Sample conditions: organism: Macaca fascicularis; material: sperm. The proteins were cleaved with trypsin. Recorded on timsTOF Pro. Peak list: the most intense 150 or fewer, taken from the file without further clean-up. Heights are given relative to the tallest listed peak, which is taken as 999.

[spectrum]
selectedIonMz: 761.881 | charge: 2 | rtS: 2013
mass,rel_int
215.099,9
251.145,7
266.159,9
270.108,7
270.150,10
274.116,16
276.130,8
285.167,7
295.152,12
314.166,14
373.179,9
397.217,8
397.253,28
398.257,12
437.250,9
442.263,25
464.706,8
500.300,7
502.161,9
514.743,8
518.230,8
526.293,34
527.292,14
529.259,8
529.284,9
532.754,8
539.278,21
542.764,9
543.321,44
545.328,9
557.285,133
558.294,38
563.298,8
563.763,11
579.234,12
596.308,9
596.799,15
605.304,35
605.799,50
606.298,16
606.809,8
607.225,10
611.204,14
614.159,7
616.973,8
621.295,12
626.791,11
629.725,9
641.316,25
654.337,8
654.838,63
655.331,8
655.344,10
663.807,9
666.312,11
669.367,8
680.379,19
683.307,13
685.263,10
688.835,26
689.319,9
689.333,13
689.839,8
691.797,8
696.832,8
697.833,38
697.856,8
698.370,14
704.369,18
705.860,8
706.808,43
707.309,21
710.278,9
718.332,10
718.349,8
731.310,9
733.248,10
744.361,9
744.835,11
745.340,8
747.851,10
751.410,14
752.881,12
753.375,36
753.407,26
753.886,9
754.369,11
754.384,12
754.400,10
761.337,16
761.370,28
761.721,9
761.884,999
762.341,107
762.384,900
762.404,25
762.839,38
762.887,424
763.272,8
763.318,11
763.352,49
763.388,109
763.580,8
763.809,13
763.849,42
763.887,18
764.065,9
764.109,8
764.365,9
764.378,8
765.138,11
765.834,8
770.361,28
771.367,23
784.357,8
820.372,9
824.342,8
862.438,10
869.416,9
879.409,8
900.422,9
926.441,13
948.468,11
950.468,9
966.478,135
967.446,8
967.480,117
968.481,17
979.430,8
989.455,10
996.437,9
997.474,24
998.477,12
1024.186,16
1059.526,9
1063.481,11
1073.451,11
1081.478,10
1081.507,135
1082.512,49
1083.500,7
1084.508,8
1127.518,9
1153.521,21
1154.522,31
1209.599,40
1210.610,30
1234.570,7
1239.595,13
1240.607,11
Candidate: DVVKDPVEDELHK [firm, 99%]
Modifications: none | Theoretical neutral mass: 1521.7675 Da | Specificity: one end was not made by the enzyme
Ions assigned:
ion	m/z
b2	215.099
y2-H2O	266.159
b3	314.166
y3	397.253
y3 isotope	398.257
b4	442.263
y4	526.293
y4 isotope	527.292
b5-H2O	539.278
b5	557.285
b10++	563.763
y10++	605.304
y5	641.316
b6	654.337
y11++	654.838
y11++ isotope	655.344
b12++	688.835
b12++ isotope	689.333
b12++ 2nd isotope	689.839
y12++	704.369
p-H2O++	752.881
p-NH3++	753.375
b7	753.407
p++	761.884
p++ isotope	762.384
p++ 2nd isotope	762.887
y6	770.361
y6 isotope	771.367
y7	869.416
y8-H2O	948.468
y8	966.478
y8 isotope	967.480
y8 2nd isotope	968.481
b9	997.474
b9 isotope	998.477
y9-H2O	1063.481
y9	1081.507
y9 isotope	1082.512
y10	1209.599
y10 isotope	1210.610
b11	1239.595
b11 isotope	1240.607